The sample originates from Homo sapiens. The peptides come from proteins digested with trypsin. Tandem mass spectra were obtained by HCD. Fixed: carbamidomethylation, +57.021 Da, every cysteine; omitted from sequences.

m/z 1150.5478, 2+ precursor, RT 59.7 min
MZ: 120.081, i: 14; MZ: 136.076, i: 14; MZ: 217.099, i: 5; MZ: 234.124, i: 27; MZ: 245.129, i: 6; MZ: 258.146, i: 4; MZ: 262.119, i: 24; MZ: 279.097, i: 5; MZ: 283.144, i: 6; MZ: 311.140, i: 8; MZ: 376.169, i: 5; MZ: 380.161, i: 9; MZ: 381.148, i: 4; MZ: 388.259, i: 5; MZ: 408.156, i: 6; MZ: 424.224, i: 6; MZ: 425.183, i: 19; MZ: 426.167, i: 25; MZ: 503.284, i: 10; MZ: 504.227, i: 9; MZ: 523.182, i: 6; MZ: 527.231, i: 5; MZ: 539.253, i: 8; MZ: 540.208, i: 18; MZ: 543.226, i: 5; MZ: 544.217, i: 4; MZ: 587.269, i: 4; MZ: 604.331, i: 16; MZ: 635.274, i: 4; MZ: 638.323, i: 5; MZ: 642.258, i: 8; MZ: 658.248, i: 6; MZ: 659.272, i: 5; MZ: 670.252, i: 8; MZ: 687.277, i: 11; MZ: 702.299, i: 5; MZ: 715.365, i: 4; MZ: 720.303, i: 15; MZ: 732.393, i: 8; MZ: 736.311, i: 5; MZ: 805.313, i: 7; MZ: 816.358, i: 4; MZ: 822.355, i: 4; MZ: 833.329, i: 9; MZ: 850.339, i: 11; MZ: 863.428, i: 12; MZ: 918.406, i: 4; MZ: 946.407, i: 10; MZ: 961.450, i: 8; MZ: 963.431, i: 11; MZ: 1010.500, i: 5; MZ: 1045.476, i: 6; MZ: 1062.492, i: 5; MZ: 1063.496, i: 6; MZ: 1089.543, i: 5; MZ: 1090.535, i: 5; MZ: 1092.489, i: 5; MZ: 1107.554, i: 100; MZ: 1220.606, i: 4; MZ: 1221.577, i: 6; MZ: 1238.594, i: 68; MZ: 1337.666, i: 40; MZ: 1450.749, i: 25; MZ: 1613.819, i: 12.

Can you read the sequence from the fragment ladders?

Precursor (2+) at m/z 1150.5478: neutral mass 2299.081 Da.

y ladder, starting at 19.018 for water plus a proton, read from the C-terminus:
y? 388.259: +369.241 = a gap that this step does not resolve
y? 503.284: +115.025 = D
y? 604.331: +101.047 = T
y? 732.393: +128.062 = Q
y? 863.428: +131.035 = M
y? 1010.500: +147.072 = F
y? 1107.554: +97.054 = P
y? 1238.594: +131.040 = M
y? 1337.666: +99.072 = V
y? 1450.749: +113.083 = L/I
y? 1613.819: +163.070 = Y
From the end of the y ladder to the whole peptide (MH+): 686.27 = a gap that this step does not resolve

b ladder from the N-terminus, baseline proton = 1.007:
b2 262.119: +261.112 = tentatively F + N, order unknown
b3 425.183: +163.064 = Y
b4 540.208: +115.025 = D
b5 687.277: +147.069 = F
b6 850.339: +163.062 = Y
b7 963.431: +113.092 = L/I
b8 1062.492: +99.061 = V

That gives [261.112]YDFYLVMPFMQTD[369.241]; these steps do not settle the rest. I and L are not distinguished.

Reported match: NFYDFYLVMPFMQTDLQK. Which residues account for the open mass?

261.112: NF, 261.111 by calculation
369.241: LQK, 369.238 by calculation
The peptide's calculated mass is 2299.069 Da.

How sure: 0.99
Peak labels: 120.08 is imm(F) | 136.08 is imm(Y) | 234.12 is a2+ | 245.13 is int. PF | 258.15 is y2-NH3+ | 262.12 is b2+ | 279.10 is int. YD | 283.14 is int. FY-CO | 311.14 is int. FY | 376.17 is int. MPF | 388.26 is y3+ | 408.16 is b3-NH3+ | 424.22 is int. FYL | 425.18 is b3+ | 426.17 is int. FYD | 503.28 is y4+ | 504.23 is int. PFMQ | 523.18 is b4-NH3+ | 539.25 is int. DFYL | 540.21 is b4+ | 604.33 is y5+ | 670.25 is b5-NH3+ | 687.28 is b5+ | 715.37 is y6-NH3+ | 720.30 is int. PFMQTD | 732.39 is y6+ | 833.33 is b6-NH3+ | 850.34 is b6+ | 863.43 is y7+ | 946.41 is b7-NH3+ | 963.43 is b7+ | 1010.50 is y8+ | 1045.48 is b8-NH3+ | 1062.49 is b8+ | 1063.50 is b8+ isotope | 1089.54 is y9-H2O+ | 1090.54 is y9-NH3+ | 1107.55 is y9+ | 1221.58 is y10-NH3+ | 1238.59 is y10+ | 1337.67 is y11+ | 1450.75 is y12+ | 1613.82 is y13+